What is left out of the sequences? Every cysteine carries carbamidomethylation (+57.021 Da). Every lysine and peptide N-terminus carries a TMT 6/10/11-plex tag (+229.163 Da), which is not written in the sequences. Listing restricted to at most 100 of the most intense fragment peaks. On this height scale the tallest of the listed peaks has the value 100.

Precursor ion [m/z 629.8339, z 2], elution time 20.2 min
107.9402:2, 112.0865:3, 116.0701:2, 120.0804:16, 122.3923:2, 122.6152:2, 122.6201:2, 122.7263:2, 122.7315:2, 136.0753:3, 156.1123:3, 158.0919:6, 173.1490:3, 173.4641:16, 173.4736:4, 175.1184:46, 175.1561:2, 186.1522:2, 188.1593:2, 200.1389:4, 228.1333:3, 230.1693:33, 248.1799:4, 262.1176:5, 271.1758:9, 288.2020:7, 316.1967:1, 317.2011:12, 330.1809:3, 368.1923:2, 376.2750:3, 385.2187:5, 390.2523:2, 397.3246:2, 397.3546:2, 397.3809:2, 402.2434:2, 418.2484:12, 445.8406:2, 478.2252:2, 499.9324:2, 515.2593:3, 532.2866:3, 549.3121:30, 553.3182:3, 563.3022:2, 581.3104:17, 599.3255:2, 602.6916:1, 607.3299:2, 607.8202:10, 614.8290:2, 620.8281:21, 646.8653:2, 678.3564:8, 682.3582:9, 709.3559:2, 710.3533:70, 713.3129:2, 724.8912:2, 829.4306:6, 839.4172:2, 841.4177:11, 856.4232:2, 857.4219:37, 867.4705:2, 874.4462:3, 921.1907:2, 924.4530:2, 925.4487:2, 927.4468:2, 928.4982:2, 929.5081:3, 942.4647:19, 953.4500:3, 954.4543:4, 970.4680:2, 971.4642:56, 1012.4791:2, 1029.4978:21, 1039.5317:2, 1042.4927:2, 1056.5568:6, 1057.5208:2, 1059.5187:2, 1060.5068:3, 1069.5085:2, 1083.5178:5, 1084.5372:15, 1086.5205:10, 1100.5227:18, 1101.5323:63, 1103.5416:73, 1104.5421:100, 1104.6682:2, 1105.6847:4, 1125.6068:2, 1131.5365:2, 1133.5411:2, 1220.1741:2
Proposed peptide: STYEFNIR
Est. probability: 99%
Elemental formula: C54[13C]4H88N13[15N]O17 | Monoisotopic mass: 1257.6556 Da | Precursor error: -1.9 ppm | Share of listed intensity explained: 53% | Cleavages seen: 7 of 7 | Residues whose order the peaks leave open: none
Labelled peaks:
  112.0865 immonium R-NH3
  120.0804 immonium F
  136.0753 immonium Y
  158.0919 y1-NH3
  175.1184 y1
  200.1389 NI-CO internal
  228.1333 NI internal
  230.1693 cleaved tag
  262.1176 FN internal
  271.1758 y2-NH3
  288.2020 y2
  317.2011 b1
  385.2187 y3-NH3
  390.2523 a2
  402.2434 y3
  418.2484 b2
  532.2866 y4-NH3
  549.3121 y4
  553.3182 a3
  563.3022 b3-H2O
  581.3104 b3
  620.8281 precursor-H2O²⁺
  678.3564 y5
  682.3582 a4
  710.3533 b4
  829.4306 a5
  839.4172 b5-H2O
  841.4177 y6
  857.4219 b5
  924.4530 y7-H2O
  925.4487 y7-H2O iso1
  942.4647 y7
  953.4500 b6-H2O
  954.4543 b6-H2O iso1
  971.4642 b6
  1056.5568 a7
  1084.5372 b7

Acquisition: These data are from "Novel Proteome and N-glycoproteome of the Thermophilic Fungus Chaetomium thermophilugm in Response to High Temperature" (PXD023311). The sample was taken from Thermochaetoides thermophila. Enzyme used for proteolysis: trypsin. The mass spectrometer used was Q Exactive Plus, with HCD as the fragmentation method.